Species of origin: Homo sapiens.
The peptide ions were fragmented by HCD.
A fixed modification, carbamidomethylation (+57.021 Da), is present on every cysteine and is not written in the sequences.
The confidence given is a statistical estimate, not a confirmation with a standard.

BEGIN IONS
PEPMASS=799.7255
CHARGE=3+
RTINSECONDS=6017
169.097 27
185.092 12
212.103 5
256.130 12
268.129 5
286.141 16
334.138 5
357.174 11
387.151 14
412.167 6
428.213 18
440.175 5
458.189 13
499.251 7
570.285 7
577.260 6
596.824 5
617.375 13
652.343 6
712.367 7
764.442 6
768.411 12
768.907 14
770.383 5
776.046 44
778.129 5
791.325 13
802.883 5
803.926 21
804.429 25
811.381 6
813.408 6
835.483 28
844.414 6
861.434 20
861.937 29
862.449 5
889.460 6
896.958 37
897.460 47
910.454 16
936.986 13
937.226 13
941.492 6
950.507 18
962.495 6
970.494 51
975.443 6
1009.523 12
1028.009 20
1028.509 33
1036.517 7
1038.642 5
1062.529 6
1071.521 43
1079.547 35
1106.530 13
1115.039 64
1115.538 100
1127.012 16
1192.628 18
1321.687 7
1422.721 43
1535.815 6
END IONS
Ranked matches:
#1 APSSDFADAITELEDAFSRQVK 0.99
PTMs: none | Formula: C104H161N27O38 | Calculated monoisotopic mass: 2396.1496 Da | Mass error: +2.1 ppm | Backbone bonds with an ion: 17 of 21 | Source protein: IQ motif and SEC7 domain-containing protein 1 (IQSEC1, Q6DN90) | Position in protein: 227-248 | Precursor neutral mass: 2396.155 Da
Annotation: [(617.375, "y5"), (764.442, "y6"), (835.483, "y7"), (950.507, "y8"), (1079.547, "y9"), (1192.628, "y10"), (596.824, "y10^2"), (1321.687, "y11"), (1422.721, "y12"), (1535.815, "y13"), (768.411, "y13^2"), (803.926, "y14^2"), (861.434, "y15^2"), (896.958, "y16^2"), (970.494, "y17^2"), (1028.009, "y18^2"), (1071.521, "y19^2"), (1115.039, "y20^2"), (776.046, "y21^3"), (169.097, "b2"), (256.130, "b3"), (458.189, "b5"), (791.325, "b8"), (975.443, "b10"), (1062.529, "y9-17"), (652.343, "y11-18^2"), (1106.530, "y20-17^2"), (440.175, "b5-18"), (185.092, "internal-PS"), (334.138, "internal-DFA"), (387.151, "internal-PSSD"), (768.907, "y13^2 iso1"), (804.429, "y14^2 iso1"), (861.937, "y15^2 iso1"), (897.460, "y16^2 iso1"), (1028.509, "y18^2 iso1"), (1115.538, "y20^2 iso1")]